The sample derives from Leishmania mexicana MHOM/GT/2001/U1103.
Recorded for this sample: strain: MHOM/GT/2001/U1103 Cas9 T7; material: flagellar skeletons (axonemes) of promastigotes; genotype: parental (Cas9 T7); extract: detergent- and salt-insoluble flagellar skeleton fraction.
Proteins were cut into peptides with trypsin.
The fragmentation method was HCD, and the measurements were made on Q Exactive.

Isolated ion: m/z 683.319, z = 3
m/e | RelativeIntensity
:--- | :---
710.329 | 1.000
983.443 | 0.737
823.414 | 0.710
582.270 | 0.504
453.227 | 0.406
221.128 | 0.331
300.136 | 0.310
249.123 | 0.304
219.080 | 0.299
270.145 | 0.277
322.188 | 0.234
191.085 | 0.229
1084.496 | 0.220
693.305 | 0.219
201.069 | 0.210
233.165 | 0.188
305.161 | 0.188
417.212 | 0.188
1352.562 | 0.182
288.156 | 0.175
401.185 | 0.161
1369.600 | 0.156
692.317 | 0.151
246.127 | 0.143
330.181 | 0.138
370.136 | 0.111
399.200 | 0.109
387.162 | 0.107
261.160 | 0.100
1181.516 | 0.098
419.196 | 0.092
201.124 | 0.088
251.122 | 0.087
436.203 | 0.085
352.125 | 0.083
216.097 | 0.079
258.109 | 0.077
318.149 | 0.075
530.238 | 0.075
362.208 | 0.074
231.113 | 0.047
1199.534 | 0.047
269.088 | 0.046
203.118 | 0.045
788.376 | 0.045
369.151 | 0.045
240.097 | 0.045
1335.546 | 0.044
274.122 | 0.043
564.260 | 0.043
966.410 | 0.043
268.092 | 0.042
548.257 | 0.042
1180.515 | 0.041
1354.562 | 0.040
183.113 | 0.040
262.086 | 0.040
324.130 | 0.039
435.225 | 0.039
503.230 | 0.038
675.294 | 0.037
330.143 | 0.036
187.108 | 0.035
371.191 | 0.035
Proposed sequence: MSVTFIGNNTC[+57.0215]IQEMFR
ID confidence: 99%
Modified residues: carbamidomethylation on C11
Calculated mass: 2046.9325 Da
Explained intensity: 89%
Cleavages seen: 11 of 16
Neutral mass: 2046.935 Da
What each peak is:
183.11: internal-VT-H2O
187.11: internal-SV
191.09: a2
201.07: b2-H2O
201.12: internal-VT
216.10: internal-NT
219.08: b2
221.13: internal-TF-CO
231.11: internal-TF-H2O
233.17: internal-FI-CO
240.10: internal-QE-H2O
246.13: internal-C[+57.0215]I-CO
249.12: internal-TF
258.11: internal-QE
261.16: internal-FI
262.09: internal-TC[+57.0215]
270.15: internal-SVT-H2O
274.12: internal-C[+57.0215]I
288.16: internal-SVT
300.14: b3-H2O
305.16: y2-NH3
318.15: b3
322.19: y2
330.14: internal-NNT
362.21: internal-TFI
371.19: internal-IQE
387.16: internal-GNNT
399.20: internal-IGNN
401.19: b4-H2O
419.20: b4
435.23: internal-SVTF
436.20: y3-NH3
453.23: y3
503.23: internal-TC[+57.0215]IQ
548.26: b5-H2O
564.26: y4-H2O
582.27: y4
692.32: y5-H2O
693.31: y5-NH3
710.33: y5
823.41: y6
966.41: y7-NH3
983.44: y7
1084.50: y8
1180.52: y9-H2O
1181.52: y9-NH3
1352.56: y11-NH3
1369.60: y11